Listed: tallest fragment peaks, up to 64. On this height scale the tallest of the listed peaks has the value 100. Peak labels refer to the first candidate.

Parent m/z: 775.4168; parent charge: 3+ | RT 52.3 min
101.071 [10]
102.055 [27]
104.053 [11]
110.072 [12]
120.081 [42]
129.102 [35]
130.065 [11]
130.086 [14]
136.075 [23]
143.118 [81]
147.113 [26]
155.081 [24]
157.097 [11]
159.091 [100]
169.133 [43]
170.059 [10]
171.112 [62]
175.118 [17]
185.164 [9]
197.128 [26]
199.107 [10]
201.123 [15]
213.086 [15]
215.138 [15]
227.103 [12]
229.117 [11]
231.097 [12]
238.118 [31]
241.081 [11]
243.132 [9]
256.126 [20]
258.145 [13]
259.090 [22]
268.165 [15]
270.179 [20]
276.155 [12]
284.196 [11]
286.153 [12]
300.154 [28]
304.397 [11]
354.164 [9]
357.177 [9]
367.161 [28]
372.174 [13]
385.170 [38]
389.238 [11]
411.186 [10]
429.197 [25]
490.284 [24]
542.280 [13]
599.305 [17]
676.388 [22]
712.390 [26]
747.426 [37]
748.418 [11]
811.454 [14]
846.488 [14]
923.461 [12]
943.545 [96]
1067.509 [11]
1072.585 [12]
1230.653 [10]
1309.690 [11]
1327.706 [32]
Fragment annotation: 102.055 is imm. E | 129.102 is y1-18 | 130.086 is y1-17 | 143.118 is a2 | 147.113 is y1 | 155.081 is int(PG) | 159.091 is imm. W | 169.133 is int(PV-28) | 171.112 is b2 | 197.128 is int(PV) | 199.107 is int(EP-28) | 201.123 is int(VT) | 213.086 is int(TE-18) | 215.138 is int(TL) | 227.103 is int(EP) | 229.117 is int(VE) | 231.097 is int(TE) | 238.118 is int(PGT-18) | 241.081 is int(EQ[+0.9840]-18) | 243.132 is int(Q[+0.9840]L) | 256.126 is int(PGT) | 258.145 is y2-18 | 259.090 is int(EQ[+0.9840]) | 268.165 is int(PVA) | 270.179 is int(GLV) | 276.155 is y2 | 284.196 is int(LGL) | 286.153 is int(VW) | 300.154 is b3 | 354.164 is int(EQ[+0.9840]L-18) | 372.174 is int(EQ[+0.9840]L) | 385.170 is int(PGTE) | 389.238 is y3 | 411.186 is b4-18 | 429.197 is b4 | 490.284 is y4 | 542.280 is b5 | 599.305 is b6 | 676.388 is y6 | 712.390 is b7 | 747.426 is y7 | 811.454 is b8 | 846.488 is y8 | 943.545 is y9 | 1072.585 is y10 | 1230.653 is y12 | 1309.690 is y13-18 | 1327.706 is y13
ID: AVEQ[+0.9840]LGLVWPGTEPVASVTLEK
Est. probability: 0.99
Molecular formula: C106H170N24O34
Calculated monoisotopic mass: 2323.2311 Da
Precursor mass error: -1.1 ppm
Explained intensity: 83%
Bond coverage: 18 of 21
Protein match: Uncharacterized protein (PCOR1329_LOCUS48019, A0ABN9UFK2)
Residues whose order the peaks leave open: A1-V2, G11-T12, S17-V18

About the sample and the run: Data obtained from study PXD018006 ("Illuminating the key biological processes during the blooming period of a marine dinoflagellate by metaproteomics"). Taxonomy: Prorocentrum donghaiense. Experimental condition: material: cells (field phytoplankton); setting: coastal sea, dinoflagellate bloom area; extract: tryptic peptides, high-pH reversed-phase fraction. Protein cleavage by trypsin. Acquired on Q Exactive HF with HCD.